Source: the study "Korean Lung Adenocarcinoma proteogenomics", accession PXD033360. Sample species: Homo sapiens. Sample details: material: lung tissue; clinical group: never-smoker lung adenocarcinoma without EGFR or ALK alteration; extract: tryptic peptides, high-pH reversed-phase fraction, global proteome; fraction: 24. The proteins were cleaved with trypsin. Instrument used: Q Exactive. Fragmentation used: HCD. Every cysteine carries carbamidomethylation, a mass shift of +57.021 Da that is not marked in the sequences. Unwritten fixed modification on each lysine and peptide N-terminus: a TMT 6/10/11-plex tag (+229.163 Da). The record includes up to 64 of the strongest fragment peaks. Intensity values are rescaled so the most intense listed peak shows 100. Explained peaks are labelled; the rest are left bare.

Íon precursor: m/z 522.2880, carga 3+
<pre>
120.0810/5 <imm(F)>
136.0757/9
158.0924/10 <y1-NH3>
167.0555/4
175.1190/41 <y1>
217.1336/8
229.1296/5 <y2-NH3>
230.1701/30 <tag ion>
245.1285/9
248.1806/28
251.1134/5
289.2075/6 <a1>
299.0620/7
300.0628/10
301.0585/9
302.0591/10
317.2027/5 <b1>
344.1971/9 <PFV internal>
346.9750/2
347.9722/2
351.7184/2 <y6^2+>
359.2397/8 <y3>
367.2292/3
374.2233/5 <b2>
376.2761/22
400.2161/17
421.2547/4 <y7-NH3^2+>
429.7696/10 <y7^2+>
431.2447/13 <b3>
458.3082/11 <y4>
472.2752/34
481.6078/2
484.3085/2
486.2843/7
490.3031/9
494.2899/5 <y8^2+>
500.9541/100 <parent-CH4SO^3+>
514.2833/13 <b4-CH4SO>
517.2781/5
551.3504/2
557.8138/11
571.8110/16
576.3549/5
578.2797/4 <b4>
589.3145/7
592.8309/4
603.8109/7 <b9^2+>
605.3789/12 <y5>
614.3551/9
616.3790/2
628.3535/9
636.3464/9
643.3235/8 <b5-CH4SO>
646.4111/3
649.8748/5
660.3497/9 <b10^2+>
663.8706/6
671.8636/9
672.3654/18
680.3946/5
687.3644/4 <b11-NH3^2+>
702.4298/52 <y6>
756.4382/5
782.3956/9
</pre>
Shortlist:
- SGGM(ox)ERPFVLAR (very strong, 99%)
Monoisotopic mass: 1563.8394 Da; Precursor mass error: +1.7 ppm; Backbone bonds with an ion: 11 of 11; Protein: Neutral alpha-glucosidase AB (GANAB, Q14697); Residues: 591-602; Species: Homo sapiens; Residues the ladder does not order: none